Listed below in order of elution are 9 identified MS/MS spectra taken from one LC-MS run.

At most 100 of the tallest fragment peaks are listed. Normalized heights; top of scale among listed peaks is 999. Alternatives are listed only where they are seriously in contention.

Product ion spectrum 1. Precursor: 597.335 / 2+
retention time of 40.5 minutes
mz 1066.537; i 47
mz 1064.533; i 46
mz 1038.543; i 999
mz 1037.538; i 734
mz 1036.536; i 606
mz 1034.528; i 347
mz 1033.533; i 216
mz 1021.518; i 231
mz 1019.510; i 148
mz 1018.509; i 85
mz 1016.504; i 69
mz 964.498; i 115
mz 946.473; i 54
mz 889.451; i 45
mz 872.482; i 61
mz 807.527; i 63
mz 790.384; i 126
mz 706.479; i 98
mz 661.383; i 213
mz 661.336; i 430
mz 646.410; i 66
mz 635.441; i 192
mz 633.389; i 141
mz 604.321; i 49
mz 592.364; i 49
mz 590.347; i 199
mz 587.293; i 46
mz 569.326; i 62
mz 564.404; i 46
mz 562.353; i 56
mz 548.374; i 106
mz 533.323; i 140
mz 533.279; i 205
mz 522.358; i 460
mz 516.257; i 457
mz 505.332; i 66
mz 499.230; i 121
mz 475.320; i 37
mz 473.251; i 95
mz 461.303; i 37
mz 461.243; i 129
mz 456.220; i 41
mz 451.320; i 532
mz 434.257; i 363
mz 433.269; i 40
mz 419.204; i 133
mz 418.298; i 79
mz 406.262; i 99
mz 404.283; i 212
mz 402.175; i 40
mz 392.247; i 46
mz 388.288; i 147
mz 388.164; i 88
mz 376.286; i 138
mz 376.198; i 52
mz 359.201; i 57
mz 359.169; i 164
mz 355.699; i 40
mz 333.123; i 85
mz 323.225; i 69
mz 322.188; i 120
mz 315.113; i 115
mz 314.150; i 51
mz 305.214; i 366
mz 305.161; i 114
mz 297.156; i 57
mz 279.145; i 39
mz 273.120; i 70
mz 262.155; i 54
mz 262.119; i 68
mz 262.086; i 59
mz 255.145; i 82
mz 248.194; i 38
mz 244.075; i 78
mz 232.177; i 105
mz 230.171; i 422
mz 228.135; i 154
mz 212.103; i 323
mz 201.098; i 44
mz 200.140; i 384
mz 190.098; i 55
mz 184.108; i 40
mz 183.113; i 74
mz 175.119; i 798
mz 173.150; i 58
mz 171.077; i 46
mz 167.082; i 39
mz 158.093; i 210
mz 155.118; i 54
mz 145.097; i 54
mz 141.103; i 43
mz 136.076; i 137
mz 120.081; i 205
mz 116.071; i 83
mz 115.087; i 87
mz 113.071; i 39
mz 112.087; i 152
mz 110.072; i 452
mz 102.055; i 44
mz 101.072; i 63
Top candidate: [TMTpro]-VEGAPNFR (prob. 99%)
Bond coverage: 6 of 7
Ion assignments: 102.055: imm. E | 112.087: imm. R-NH3 | 120.081: imm. F | 158.093: y1-NH3 | 175.119: y1 | 305.161: y2-NH3 | 305.214: cleaved tag | 322.188: y2 | 359.169: internal PNF | 376.286: a1 | 404.283: b1 | 419.204: y3-NH3 | 505.332: a2 | 516.257: y4-NH3 | 533.279: y4 | 533.323: b2 | 562.353: a3 | 587.293: y5-NH3 | 590.347: b3 | 604.321: y5 | 633.389: a4 | 661.336: y6 | 661.383: b4 | 790.384: y7 | 872.482: b6

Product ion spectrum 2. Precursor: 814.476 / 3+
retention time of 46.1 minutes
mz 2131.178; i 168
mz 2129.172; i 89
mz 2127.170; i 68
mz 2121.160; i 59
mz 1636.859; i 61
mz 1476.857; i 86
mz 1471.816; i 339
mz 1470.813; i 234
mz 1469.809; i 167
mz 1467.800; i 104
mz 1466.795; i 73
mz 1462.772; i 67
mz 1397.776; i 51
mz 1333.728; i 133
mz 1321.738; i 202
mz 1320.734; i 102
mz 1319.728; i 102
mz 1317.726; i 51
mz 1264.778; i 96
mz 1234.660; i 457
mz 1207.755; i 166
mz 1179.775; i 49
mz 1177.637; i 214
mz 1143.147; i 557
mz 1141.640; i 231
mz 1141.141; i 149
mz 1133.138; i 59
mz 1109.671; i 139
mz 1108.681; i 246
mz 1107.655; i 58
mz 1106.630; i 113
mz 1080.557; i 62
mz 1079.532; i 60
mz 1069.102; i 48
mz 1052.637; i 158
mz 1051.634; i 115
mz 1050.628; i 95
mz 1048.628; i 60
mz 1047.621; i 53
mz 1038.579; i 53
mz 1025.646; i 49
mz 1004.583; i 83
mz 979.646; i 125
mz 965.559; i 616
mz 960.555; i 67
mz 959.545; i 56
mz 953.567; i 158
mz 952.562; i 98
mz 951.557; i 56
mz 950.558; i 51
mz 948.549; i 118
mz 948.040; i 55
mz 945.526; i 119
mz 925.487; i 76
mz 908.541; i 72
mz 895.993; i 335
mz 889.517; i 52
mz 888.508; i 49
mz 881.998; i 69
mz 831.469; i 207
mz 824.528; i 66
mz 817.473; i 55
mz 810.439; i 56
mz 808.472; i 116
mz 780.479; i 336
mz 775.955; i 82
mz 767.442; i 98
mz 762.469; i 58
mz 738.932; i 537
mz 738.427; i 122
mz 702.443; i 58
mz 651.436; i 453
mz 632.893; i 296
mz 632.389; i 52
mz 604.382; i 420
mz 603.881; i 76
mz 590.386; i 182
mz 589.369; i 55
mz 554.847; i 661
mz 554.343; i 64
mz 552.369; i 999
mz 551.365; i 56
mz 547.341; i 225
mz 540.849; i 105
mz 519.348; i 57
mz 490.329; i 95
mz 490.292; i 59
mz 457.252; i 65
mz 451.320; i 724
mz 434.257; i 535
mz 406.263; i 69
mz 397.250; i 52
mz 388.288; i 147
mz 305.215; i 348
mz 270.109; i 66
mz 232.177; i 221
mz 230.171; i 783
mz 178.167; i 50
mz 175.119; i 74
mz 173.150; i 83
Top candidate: [TMTpro]-EIK[TMTpro]EVGPDGQEVTK[TMTpro] (prob. 99%)
Bond coverage: 12 of 13
Organism: Arabidopsis thaliana
Ion assignments: 270.109: internal GPD | 305.215: cleaved tag | 406.263: a1 | 434.257: b1 | 451.320: y1 | 490.329: b3^2 | 519.348: a2 | 547.341: b2 | 552.369: y2 | 554.847: b4^2 | 604.382: b5^2 | 632.893: b6^2 | 651.436: y3 | 738.932: b8^2 | 762.469: y4-H2O | 767.442: b9^2 | 780.479: y4 | 808.472: prec-H2O^3 | 831.469: b10^2 | 895.993: b11^2 | 908.541: y5 | 945.526: b12^2 | 948.040: y12^2 | 948.549: y12^2+i | 965.559: y6 | 979.646: b3 | 1004.583: y13^2 | 1108.681: b4 | 1177.637: y8 | 1207.755: b5 | 1234.660: y9 | 1264.778: b6 | 1333.728: y10 | 1462.772: y11 | 1476.857: b8

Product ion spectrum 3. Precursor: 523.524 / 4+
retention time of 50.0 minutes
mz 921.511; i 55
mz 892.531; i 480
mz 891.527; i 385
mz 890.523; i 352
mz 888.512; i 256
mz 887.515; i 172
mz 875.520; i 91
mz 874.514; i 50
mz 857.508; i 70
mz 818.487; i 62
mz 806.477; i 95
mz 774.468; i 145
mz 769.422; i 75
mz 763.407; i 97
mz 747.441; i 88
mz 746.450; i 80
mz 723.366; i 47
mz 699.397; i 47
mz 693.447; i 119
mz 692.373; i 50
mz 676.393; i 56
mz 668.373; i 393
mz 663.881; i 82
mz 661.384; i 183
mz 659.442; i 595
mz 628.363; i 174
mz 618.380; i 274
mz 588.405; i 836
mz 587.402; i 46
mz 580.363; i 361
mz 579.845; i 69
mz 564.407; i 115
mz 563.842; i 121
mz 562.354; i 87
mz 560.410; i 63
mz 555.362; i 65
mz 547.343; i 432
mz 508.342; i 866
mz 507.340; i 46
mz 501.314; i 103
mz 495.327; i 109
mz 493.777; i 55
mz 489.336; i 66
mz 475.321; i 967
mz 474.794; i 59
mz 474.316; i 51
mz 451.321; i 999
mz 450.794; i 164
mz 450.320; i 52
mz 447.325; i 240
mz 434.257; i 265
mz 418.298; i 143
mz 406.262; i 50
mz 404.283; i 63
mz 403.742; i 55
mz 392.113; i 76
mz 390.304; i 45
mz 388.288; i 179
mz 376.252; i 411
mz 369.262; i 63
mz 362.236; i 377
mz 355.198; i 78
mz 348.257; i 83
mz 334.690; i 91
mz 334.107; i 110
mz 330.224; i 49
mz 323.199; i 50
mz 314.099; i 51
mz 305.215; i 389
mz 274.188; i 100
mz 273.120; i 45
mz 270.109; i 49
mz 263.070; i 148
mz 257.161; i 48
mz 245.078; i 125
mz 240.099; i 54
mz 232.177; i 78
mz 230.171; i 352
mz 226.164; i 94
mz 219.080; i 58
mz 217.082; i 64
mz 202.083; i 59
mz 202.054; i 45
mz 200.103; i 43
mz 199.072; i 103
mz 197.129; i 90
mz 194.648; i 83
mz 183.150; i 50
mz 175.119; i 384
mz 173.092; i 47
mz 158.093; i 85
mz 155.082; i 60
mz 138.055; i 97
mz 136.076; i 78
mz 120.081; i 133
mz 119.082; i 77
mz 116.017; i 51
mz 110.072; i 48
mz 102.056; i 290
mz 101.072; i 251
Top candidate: [TMTpro]-GILAM[Oxidation]DESNATC[Carbamidomethyl]GK[TMTpro] (prob. 99%)
Bond coverage: 10 of 13
Ion assignments: 102.056: imm. E | 226.164: y1^2 | 273.120: internal SNA | 305.215: cleaved tag | 334.107: internal AM[Oxidation]D | 334.690: y3^2 | 362.236: b1 | 392.113: internal M[Oxidation]DE | 447.325: a2 | 451.321: y1 | 475.321: b2 | 508.342: y2 | 560.410: a3 | 588.405: b3 | 659.442: b4 | 668.373: y3 | 769.422: y4 | 806.477: b5 | 857.508: b6-CH4SO | 921.511: b6

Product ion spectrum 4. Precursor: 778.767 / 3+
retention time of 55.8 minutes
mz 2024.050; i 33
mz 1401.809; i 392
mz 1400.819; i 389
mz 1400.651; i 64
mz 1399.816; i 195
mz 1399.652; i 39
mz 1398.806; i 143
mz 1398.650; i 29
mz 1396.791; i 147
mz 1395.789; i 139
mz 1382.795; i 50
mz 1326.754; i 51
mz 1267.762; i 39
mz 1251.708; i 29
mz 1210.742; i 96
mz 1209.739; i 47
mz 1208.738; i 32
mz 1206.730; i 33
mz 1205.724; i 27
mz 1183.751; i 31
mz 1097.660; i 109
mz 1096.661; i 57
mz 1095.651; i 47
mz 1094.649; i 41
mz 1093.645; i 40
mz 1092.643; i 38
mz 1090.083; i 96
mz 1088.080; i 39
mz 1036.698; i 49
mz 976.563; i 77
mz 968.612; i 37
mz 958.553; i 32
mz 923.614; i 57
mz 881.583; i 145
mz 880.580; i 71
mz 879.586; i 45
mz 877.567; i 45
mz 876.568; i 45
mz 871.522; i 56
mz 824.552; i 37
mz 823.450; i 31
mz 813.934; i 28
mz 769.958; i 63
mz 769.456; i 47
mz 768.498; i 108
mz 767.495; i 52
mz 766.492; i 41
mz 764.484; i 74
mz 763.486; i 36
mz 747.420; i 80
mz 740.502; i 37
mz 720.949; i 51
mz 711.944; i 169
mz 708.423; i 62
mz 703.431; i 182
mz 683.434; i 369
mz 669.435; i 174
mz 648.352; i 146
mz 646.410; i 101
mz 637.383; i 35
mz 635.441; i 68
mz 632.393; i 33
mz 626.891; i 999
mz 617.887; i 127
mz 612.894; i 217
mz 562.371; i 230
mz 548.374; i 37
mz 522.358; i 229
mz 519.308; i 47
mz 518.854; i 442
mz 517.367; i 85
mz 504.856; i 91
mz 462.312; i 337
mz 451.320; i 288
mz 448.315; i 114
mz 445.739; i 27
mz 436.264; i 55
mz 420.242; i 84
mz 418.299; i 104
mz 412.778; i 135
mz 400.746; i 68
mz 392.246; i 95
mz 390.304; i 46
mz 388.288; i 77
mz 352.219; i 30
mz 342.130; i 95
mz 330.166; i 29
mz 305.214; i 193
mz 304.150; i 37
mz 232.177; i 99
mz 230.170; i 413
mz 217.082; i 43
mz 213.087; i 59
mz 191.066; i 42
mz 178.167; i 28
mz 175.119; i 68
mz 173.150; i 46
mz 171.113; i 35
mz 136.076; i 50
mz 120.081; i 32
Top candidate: [TMTpro]-IVEGPASSAAGNPDEIAK[TMTpro] (prob. 90%)
Bond coverage: 11 of 17
Ion assignments: 305.214: cleaved tag | 390.304: a1 | 418.299: b1 | 451.320: y1 | 517.367: b2 | 522.358: y2 | 635.441: y3 | 646.410: b3 | 703.431: b4 | 764.484: y4 | 871.522: b6 | 958.553: b7 | 976.563: y6

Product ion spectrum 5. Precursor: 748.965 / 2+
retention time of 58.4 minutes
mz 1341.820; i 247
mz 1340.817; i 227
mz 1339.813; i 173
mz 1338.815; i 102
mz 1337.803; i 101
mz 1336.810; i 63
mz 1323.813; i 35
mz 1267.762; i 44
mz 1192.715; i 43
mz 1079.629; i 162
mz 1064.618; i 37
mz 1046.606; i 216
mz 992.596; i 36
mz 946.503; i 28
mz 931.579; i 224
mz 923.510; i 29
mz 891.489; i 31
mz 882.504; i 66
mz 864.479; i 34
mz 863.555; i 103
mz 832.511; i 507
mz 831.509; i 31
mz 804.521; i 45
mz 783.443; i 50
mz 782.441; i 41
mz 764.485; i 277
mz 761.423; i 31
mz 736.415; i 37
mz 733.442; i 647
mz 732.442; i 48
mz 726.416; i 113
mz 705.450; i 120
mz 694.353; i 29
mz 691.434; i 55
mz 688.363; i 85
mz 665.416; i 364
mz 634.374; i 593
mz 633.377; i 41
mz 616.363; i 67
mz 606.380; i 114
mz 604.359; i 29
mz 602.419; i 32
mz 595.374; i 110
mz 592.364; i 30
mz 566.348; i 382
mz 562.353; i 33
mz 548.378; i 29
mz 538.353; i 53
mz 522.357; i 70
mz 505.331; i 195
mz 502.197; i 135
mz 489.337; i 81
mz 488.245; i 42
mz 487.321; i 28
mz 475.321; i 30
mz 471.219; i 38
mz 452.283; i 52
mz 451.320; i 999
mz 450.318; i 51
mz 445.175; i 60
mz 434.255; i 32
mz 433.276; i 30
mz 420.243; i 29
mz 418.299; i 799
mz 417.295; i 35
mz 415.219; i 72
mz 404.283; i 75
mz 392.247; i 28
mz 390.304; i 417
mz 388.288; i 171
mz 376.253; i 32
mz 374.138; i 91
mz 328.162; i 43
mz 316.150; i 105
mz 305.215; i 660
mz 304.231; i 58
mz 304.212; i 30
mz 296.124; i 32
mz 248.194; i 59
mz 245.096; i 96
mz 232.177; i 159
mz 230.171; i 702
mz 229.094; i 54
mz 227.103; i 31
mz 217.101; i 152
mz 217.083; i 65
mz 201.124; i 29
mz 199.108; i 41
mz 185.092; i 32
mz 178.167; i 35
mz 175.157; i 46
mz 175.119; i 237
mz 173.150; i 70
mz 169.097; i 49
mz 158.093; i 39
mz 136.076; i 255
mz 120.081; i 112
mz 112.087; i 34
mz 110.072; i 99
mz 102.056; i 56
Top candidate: [TMTpro]-ISEVVVDK[TMTpro] (prob. 99%)
Bond coverage: 7 of 7
Ion assignments: 102.056: imm. E | 217.083: internal SE | 305.215: cleaved tag | 316.150: internal SEV | 390.304: a1 | 415.219: internal SEVV | 418.299: b1 | 451.320: y1 | 487.321: b2-H2O | 505.331: b2 | 566.348: y2 | 606.380: a3 | 616.363: b3-H2O | 634.374: b3 | 665.416: y3 | 705.450: a4 | 733.442: b4 | 764.485: y4 | 804.521: a5 | 832.511: b5 | 863.555: y5 | 931.579: b6 | 992.596: y6 | 1046.606: b7 | 1079.629: y7

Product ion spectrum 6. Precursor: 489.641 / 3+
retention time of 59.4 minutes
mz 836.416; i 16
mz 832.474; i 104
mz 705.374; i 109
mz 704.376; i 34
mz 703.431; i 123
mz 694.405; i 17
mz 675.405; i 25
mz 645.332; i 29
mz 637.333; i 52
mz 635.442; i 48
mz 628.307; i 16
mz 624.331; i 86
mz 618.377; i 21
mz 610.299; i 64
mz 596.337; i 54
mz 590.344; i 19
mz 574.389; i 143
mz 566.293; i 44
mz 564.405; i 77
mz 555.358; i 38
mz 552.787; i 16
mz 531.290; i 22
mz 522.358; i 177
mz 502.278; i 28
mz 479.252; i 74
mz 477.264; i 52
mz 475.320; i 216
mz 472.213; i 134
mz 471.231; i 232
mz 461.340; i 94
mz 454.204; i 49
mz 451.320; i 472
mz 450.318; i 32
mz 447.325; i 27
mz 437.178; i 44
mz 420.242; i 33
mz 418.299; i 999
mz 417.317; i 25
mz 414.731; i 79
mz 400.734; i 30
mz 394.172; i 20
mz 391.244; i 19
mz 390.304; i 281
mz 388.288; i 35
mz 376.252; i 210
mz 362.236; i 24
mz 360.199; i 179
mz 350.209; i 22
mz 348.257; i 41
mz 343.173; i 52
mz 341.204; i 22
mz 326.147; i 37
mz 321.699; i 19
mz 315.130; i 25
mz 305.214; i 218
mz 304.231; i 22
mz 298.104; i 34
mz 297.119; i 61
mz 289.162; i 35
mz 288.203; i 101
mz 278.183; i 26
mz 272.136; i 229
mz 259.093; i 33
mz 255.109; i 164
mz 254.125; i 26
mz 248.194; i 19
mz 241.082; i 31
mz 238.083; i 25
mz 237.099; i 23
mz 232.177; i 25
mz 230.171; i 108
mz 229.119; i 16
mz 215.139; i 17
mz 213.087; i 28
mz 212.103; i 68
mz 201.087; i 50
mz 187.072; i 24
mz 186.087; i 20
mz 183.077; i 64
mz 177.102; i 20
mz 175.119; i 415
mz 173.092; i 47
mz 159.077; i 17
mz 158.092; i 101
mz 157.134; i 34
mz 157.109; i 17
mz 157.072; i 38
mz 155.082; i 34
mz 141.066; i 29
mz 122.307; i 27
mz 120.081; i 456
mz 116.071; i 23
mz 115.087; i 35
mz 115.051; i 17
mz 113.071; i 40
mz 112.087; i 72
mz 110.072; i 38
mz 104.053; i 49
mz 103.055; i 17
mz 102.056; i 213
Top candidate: [TMTpro]-AVVEELAK[TMTpro] (prob. 99%)
Bond coverage: 7 of 7
Organism: Arabidopsis thaliana
Ion assignments: 102.056: imm. E | 305.214: cleaved tag | 348.257: a1 | 376.252: b1 | 447.325: a2 | 451.320: y1 | 475.320: b2 | 522.358: y2 | 574.389: b3 | 635.442: y3 | 703.431: b4 | 832.474: b5

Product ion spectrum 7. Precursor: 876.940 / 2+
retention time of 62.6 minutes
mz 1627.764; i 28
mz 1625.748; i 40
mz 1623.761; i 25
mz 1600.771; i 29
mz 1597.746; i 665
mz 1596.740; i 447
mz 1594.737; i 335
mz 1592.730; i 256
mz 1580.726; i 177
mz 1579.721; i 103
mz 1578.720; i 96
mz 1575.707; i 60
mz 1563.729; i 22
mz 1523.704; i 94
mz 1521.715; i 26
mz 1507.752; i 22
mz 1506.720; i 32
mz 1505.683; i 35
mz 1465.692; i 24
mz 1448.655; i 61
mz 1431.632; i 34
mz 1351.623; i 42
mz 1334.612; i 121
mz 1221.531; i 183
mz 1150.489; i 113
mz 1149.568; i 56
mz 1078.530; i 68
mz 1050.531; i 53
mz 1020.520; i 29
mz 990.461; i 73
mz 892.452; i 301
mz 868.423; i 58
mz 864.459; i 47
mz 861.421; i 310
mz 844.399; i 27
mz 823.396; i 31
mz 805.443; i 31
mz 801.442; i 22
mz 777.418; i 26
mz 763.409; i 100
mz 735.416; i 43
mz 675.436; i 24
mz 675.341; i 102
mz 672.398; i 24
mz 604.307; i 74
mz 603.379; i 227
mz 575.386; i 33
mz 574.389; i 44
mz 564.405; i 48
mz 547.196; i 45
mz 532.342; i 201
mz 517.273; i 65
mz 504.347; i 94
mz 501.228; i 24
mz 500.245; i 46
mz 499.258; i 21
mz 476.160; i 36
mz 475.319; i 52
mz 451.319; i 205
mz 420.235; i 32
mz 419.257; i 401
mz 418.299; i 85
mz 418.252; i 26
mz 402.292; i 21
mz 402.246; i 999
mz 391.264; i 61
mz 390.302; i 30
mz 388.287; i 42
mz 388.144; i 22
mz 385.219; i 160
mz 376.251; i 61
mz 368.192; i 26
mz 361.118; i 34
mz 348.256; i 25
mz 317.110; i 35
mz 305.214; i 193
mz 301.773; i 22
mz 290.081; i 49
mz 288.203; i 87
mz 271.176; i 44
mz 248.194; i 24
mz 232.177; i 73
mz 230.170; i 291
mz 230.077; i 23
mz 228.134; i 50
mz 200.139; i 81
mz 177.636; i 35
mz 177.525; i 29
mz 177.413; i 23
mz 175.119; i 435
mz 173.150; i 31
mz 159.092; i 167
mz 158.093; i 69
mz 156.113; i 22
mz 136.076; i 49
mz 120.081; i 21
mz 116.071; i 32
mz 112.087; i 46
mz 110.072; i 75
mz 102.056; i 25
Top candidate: [TMTpro]-NLAC[Carbamidomethyl]EWASDNIR (prob. 99%)
Bond coverage: 11 of 11
Ion assignments: 102.056: imm. E | 112.087: imm. R-NH3 | 158.093: y1-NH3 | 159.092: imm. W | 175.119: y1 | 200.139: internal NI-CO | 228.134: internal NI | 230.077: internal DN | 271.176: y2-NH3 | 288.203: y2 | 290.081: internal C[Carbamidomethyl]E | 305.214: cleaved tag | 317.110: internal SDN | 361.118: internal AC[Carbamidomethyl]E | 385.219: y3-NH3 | 388.144: internal ASDN | 391.264: a1 | 402.246: y3 | 419.257: b1 | 476.160: internal C[Carbamidomethyl]EW | 499.258: y4-H2O | 500.245: y4-NH3 | 504.347: a2 | 517.273: y4 | 532.342: b2 | 547.196: internal AC[Carbamidomethyl]EW | 575.386: a3 | 603.379: b3 | 604.307: y5 | 675.341: y6 | 735.416: a4 | 763.409: b4 | 844.399: y7-NH3 | 861.421: y7 | 864.459: a5 | 868.423: prec-NH3^2 | 892.452: b5 | 990.461: y8 | 1050.531: a6 | 1078.530: b6 | 1149.568: b7 | 1150.489: y9 | 1221.531: y10 | 1334.612: y11 | 1351.623: b9 | 1448.655: b10-NH3

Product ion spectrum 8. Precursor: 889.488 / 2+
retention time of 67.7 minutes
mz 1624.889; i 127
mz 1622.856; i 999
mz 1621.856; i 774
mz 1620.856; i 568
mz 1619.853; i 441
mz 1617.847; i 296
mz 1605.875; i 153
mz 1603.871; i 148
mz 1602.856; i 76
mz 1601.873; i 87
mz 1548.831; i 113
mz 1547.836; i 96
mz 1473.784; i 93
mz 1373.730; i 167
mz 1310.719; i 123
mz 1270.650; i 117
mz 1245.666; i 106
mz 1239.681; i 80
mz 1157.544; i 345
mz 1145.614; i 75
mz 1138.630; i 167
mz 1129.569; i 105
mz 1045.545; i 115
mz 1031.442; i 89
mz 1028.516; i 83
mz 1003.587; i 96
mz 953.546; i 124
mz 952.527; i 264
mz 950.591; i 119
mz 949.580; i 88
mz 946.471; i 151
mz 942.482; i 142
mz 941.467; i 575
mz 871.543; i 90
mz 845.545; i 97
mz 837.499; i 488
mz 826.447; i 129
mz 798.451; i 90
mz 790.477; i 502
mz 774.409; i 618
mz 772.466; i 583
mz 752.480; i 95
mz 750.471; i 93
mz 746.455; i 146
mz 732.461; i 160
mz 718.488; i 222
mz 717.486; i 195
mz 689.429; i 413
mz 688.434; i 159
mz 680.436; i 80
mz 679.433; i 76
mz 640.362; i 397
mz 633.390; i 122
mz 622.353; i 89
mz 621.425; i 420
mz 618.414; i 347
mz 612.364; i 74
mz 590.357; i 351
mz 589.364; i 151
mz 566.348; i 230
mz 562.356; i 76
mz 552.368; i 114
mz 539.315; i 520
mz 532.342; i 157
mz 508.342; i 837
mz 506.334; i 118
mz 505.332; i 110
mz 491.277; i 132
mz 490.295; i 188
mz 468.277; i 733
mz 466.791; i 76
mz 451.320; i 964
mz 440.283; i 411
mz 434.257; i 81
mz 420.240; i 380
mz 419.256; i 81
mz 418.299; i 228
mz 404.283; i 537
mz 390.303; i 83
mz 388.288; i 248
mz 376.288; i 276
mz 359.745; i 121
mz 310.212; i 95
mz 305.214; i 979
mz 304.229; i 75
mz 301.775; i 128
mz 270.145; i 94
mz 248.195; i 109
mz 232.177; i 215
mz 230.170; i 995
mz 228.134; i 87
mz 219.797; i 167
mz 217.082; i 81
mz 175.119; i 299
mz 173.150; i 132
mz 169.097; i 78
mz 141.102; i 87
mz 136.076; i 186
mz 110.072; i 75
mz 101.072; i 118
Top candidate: [TMTpro]-YATWDSELGK[TMTpro] (prob. 99%)
Bond coverage: 9 of 9
Ion assignments: 136.076: imm. Y | 305.214: cleaved tag | 419.256: y5^2 | 440.283: a1 | 451.320: y1 | 468.277: b1 | 508.342: y2 | 539.315: b2 | 612.364: a3 | 621.425: y3 | 622.353: b3-H2O | 640.362: b3 | 732.461: y4-H2O | 750.471: y4 | 798.451: a4 | 826.447: b4 | 837.499: y5 | 941.467: b5 | 952.527: y6 | 1157.544: b7

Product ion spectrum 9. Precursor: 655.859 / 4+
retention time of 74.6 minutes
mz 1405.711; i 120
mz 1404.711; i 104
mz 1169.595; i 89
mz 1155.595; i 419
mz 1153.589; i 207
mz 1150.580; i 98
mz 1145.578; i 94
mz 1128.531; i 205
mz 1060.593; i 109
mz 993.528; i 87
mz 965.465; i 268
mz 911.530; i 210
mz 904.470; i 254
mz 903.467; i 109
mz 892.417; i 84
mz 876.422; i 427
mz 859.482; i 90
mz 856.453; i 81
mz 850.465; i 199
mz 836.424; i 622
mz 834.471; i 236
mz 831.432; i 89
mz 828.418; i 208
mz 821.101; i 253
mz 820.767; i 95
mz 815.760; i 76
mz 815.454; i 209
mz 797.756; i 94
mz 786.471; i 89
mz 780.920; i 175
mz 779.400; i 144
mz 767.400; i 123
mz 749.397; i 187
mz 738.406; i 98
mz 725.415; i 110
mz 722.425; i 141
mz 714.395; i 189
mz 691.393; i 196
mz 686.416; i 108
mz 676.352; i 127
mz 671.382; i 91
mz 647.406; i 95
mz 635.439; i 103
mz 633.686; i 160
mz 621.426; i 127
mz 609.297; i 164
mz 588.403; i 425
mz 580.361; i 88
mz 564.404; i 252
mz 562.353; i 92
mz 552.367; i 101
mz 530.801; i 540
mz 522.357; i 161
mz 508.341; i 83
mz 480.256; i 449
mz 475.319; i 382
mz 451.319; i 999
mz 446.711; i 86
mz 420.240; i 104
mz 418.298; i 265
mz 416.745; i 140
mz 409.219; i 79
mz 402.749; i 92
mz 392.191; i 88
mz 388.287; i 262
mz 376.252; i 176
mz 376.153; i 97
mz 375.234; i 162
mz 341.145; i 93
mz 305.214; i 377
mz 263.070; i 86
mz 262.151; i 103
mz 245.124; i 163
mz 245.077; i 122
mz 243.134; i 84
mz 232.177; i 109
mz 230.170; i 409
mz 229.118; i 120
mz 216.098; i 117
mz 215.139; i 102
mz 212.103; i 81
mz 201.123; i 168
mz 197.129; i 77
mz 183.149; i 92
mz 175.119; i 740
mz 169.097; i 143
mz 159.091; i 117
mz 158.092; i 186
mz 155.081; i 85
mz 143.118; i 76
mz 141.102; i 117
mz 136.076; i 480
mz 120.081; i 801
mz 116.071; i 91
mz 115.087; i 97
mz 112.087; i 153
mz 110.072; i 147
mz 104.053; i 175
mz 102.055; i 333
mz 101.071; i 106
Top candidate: [TMTpro]-LREEIDK[TMTpro]YEGGLEAFSR (prob. 99%)
Bond coverage: 13 of 16
Ion assignments: 102.055: imm. E | 112.087: imm. R-NH3 | 120.081: imm. F | 136.076: imm. Y | 158.092: y1-NH3 | 175.119: y1 | 245.124: y2-NH3 | 262.151: y2 | 305.214: cleaved tag | 392.191: y3-NH3 | 409.219: y3 | 416.745: b4^2 | 418.298: b1 | 480.256: y4 | 530.801: b6^2 | 609.297: y5 | 633.686: b11^3 | 671.382: b12^3 | 686.416: b3-NH3 | 714.395: b13^3 | 725.415: internal K[TMTpro]YE | 779.400: y7 | 780.920: y11^2 | 815.454: b4-NH3 | 836.424: y8 | 965.465: y9 | 1060.593: b6 | 1128.531: y10
Probably mixed in: [TMTpro]-AVLMDLEPGTM[Oxidation]DSLR/3 at m/z 656.67, with 375.234: y3 | 475.319: b2 | 588.403: b3 | 834.471: b5 | 892.417: y8

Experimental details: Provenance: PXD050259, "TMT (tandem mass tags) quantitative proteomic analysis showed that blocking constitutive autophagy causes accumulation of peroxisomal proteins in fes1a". Species: Arabidopsis thaliana. Nine-day-old seedlings were lysed in SDT buffer, digested with trypsin by FASP, and 100 µg peptides per sample were TMT-labelled. The pooled peptides were fractionated and analysed by LC-MS/MS on a Q Exactive HF. Experimental condition: material: seedlings; medium: MS solid medium. Digestion enzyme: trypsin. The spectra come from Q Exactive HF, and fragmentation was by HCD.